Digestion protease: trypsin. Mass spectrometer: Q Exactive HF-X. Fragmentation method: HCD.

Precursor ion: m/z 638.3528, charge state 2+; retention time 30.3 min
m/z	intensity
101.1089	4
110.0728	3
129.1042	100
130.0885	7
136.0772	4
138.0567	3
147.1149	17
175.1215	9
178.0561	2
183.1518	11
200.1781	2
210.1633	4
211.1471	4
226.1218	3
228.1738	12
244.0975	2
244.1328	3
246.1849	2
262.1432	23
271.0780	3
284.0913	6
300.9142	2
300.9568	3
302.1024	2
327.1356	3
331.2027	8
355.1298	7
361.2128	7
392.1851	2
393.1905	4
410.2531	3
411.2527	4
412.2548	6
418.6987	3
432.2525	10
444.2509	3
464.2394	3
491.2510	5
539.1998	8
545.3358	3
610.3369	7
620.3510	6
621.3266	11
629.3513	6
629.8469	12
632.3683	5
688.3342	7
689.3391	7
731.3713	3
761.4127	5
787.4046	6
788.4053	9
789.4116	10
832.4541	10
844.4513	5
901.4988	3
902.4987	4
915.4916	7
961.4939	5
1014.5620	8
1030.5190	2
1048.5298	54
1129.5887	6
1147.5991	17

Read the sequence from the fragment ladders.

Precursor neutral mass is 1274.691 Da (m/z 638.3528, charge state 2+).

y ions in order from the C-terminus, measured from water plus a proton (19.018):
y1 147.1149: +128.0971 = K
y2 262.1432: +115.0283 = D
y3 361.2128: +99.0696 = V
y4 432.2525: +71.0397 = A
y5 545.3358: +113.0833 = L/I
y6 632.3683: +87.0325 = S
y7 761.4127: +129.0444 = E
y8 832.4541: +71.0414 = A
y9 961.4939: +129.0398 = E
y10 1048.5298: +87.0359 = S
y11 1147.5991: +99.0693 = V
Last y ion to whole peptide (MH+): 128.10 = K

With a proton (1.007) as the starting point, the b ladder from the N-terminus reads:
b2 228.1738: +227.1665 = a gap (could be K + V, in either order)
b4 444.2509: +216.0771 = a gap (could be D + T, or E + S, in either order)
b ion 731.3713: +287.1204 = a gap (could be T + W, in either order)
b ion 844.4513: +113.0800 = L/I
b ion 915.4916: +71.0403 = A
b ion 1014.5620: +99.0704 = V
b ion 1129.5887: +115.0267 = D
From the last b ion to the whole peptide (MH+ - H2O): 128.10 = K

The sequence assigned to this spectrum is KVSEAESIAVDK, and its computed mass is 1274.672 Da. The masses do not tell L from I, so that choice is not read from the ladders.

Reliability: almost certain, 99%
Identified fragments: [(129.1042, "y1-18"), (1048.5298, "y10"), (262.1432, "y2"), (1147.5991, "y11"), (147.1149, "y1"), (228.1738, "b2"), (432.2525, "y4"), (832.4541, "y8"), (1014.5620, "b10"), (915.4916, "b9"), (361.2128, "y3"), (130.0885, "y1-17"), (629.3513, "prec-18^2"), (1129.5887, "b11"), (844.4513, "b8"), (632.3683, "y6"), (761.4127, "y7"), (961.4939, "y9"), (210.1633, "b2-18"), (101.1089, "a1"), (211.1471, "b2-17"), (444.2509, "b4"), (244.1328, "y2-18"), (731.3713, "b7"), (545.3358, "y5"), (1030.5190, "y10-18"), (200.1781, "a2")]
Another precursor seems to contribute: EGDALVNNEPSK (2+, m/z 636.82): b3 302.1024, y3 331.2027, y6 688.3342, y7 787.4046